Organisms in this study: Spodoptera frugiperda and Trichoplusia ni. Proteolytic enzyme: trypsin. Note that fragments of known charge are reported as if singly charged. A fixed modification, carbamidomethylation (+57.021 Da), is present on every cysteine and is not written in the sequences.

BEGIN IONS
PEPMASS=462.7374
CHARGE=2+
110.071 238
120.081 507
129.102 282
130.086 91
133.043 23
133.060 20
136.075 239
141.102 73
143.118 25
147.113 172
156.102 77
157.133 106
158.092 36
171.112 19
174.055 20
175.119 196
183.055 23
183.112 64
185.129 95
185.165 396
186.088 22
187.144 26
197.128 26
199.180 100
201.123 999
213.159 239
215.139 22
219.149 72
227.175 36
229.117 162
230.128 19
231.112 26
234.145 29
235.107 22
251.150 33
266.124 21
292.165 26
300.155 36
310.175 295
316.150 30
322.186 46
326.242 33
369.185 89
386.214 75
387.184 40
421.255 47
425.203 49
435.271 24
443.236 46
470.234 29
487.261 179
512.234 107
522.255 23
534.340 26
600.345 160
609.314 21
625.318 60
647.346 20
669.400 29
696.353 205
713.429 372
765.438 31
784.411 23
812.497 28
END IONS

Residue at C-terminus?
Lysine, symbol K.

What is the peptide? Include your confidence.
- DIALSDYK, very high, 99%

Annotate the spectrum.
a2 (201.123) | y2 (310.175) | y1-H2O (129.102) | Y immonium (136.075) | y6 (696.353) | y1 (147.113) | b2 (229.117) | y4 (512.234) | y1-NH3 (130.086) | y5 (625.318) | y3 (425.203) | internal ALSD (387.184) | b3 (300.155) | internal LSD (316.150) | y2-H2O (292.165)

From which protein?
thioredoxin-dependent peroxiredoxin (SFRICE_011143, A0A2H1VCM4, Spodoptera frugiperda), residues 122 to 129 (shared; other genes: 1).

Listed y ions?
y1, y2, y3, y4, y5 and y6.